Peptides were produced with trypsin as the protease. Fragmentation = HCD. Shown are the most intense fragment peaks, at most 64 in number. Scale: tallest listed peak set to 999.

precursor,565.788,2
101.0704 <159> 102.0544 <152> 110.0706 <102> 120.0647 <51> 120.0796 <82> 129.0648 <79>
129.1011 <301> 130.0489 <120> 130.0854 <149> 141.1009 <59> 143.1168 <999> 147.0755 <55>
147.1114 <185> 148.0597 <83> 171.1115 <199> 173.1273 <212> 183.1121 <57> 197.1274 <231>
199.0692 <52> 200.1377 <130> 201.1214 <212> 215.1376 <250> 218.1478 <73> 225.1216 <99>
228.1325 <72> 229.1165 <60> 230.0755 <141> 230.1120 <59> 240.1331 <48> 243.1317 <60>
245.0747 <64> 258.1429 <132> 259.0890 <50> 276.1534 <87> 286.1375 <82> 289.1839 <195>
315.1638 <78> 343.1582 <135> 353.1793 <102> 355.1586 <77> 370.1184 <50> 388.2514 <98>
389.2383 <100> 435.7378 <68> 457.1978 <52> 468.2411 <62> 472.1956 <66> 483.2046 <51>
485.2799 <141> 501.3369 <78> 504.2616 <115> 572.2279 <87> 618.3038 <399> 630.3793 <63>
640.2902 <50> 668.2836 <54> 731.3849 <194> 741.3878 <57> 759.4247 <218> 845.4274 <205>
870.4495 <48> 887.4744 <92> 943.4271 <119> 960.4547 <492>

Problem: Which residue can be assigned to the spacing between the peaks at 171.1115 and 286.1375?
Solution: gap=115.0260; residue=aspartate (D); residue mass=115.0269

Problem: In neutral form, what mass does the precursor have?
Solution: In daltons, 1129.561, from (m/z − 1.00728) × 2.

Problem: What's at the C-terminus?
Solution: Lysine, written K.

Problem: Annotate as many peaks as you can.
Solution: 147.11 y1 | 276.15 y2 | 389.24 y3 | 504.26 y4 | 618.30 y5 | 731.38 y6 | 845.43 y7 | 960.45 y8 | 171.11 b2 | 286.14 b3 | 129.10 y1-H2O | 130.09 y1-NH3 | 943.43 y8-NH3 | 143.12 a2 | 258.14 a3 | 200.14 int. NI-CO | 201.12 int. ID-CO | 215.14 int. IE-CO | 225.12 int. IE-H2O | 228.13 int. NI | 229.12 int. ID | 230.08 int. DN | 243.13 int. IE | 343.16 int. IDN | 457.20 int. DNIN | 102.05 immonium E

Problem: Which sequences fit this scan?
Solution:
1. GIDNINDIEK, 0.99

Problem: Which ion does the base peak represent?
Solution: m/z 143.1168 is a2: the first 2 residues (GI), charge 1+, minus CO.

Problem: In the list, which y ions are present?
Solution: y1, y2, y3, y4, y5, y6, y7 and y8.

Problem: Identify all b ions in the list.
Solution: b2 and b3.

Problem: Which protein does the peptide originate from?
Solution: Ribosome maturation factor RimM (rimM, A0ABX6J251), residues 67 to 76.